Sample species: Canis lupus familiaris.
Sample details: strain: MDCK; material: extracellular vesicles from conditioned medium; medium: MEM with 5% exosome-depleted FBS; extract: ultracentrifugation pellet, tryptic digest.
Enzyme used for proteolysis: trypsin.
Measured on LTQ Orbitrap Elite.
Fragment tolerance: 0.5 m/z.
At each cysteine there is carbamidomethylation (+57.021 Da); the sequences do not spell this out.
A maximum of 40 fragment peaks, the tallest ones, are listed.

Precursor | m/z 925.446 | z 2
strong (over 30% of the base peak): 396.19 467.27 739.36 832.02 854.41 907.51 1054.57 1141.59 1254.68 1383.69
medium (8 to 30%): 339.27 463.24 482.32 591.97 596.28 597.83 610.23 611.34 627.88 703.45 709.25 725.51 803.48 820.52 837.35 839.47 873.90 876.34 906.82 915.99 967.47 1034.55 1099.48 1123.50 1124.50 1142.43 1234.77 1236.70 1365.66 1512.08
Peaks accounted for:
- b3, 339.27
- b4, 396.19
- y3, 463.24
- b5, 467.27
- b6, 596.28
- y4, 610.23
- y4 13C, 611.34
- y10 2+, 627.88
- b7, 709.25
- y5, 739.36
- y14 2+, 820.52
- y6-NH3, 837.35
- y6, 854.41
- y7, 967.47
- y8, 1054.57
- y9-H2O, 1123.50
- y9, 1141.59
- y9 13C, 1142.43
- y10-H2O, 1236.70
- y10, 1254.68
- y11-H2O, 1365.66
- y11, 1383.69
Suggested sequence: [-17.0265]-QVQGAEISSIDEFCRK (very strong, 99%)
PTMs: cyclisation to pyroglutamate on the N-terminus
Formula: C78H124N22O28S
Monoisotopic mass: 1848.8676 Da
Explained intensity: 73%
Bond coverage: 12 of 15
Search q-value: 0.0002
Protein's organism: Canis lupus
Measured neutral mass: 1848.877 Da